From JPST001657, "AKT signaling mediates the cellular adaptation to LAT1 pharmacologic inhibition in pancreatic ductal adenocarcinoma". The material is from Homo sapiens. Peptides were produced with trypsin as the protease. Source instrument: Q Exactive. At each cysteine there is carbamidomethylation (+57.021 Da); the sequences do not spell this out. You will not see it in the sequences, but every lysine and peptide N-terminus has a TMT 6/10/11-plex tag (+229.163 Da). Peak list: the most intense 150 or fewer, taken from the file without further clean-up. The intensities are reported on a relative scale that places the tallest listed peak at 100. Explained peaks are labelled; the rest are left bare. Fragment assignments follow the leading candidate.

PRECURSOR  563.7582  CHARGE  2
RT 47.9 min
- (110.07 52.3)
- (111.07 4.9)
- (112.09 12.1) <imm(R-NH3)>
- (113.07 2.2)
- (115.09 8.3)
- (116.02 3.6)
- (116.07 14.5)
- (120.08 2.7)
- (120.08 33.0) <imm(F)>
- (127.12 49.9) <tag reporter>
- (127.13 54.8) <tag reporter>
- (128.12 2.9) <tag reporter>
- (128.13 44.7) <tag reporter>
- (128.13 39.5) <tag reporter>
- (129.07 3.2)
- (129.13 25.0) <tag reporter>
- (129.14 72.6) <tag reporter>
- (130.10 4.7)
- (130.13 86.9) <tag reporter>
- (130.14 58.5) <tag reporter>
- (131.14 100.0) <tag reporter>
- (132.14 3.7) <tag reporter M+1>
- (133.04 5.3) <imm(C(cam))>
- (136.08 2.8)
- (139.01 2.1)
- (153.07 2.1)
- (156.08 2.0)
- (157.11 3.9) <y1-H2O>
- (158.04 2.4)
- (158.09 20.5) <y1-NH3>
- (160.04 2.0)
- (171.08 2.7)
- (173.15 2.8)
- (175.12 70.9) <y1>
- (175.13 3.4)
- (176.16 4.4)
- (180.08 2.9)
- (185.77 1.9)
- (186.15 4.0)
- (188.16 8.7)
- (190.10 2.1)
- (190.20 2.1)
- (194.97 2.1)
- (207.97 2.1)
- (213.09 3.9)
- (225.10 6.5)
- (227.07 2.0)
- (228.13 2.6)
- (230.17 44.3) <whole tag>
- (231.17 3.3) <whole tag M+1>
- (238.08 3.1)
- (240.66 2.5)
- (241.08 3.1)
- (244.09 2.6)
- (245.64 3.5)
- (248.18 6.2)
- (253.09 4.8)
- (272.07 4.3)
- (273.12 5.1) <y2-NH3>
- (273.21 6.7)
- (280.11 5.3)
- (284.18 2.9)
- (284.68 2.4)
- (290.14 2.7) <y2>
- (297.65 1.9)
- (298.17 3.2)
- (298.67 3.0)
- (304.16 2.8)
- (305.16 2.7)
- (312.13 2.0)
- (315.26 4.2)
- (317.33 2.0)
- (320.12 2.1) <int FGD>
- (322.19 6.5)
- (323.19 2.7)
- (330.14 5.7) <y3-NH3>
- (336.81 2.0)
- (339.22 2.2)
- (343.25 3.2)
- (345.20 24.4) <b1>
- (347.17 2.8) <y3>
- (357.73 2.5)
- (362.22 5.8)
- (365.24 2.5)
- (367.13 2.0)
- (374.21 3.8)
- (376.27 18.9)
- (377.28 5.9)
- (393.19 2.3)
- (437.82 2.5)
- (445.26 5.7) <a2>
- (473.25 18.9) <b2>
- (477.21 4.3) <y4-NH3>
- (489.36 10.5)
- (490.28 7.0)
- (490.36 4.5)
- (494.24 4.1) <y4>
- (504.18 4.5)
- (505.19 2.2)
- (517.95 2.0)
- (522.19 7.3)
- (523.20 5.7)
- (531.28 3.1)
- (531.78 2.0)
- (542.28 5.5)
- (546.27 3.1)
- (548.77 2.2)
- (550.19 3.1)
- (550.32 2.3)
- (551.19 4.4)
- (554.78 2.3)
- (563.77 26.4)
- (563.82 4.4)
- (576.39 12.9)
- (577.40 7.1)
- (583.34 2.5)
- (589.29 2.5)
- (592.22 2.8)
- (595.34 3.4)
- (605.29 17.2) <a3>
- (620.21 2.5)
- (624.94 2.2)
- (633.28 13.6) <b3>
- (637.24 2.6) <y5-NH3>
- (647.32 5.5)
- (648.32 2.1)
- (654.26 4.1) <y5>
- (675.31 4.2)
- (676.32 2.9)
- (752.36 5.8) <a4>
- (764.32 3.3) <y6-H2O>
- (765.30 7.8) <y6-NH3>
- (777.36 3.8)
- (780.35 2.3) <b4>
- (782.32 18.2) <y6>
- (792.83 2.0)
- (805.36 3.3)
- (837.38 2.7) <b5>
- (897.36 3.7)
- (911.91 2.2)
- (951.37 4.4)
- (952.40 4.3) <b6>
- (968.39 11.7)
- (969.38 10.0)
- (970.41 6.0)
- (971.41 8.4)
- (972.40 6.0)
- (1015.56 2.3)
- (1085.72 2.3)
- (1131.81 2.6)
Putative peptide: DQCFGDR (0.90)
Formula: C43[13C]4H72N13[15N]O16S | Precursor mass error: -5.1 ppm | Explained intensity: 63% | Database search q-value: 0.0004 | Protein match: Membralin (TMEM259, Q4ZIN3) | Observed mass: 1125.502 Da | Order not fixed by the main ion series: none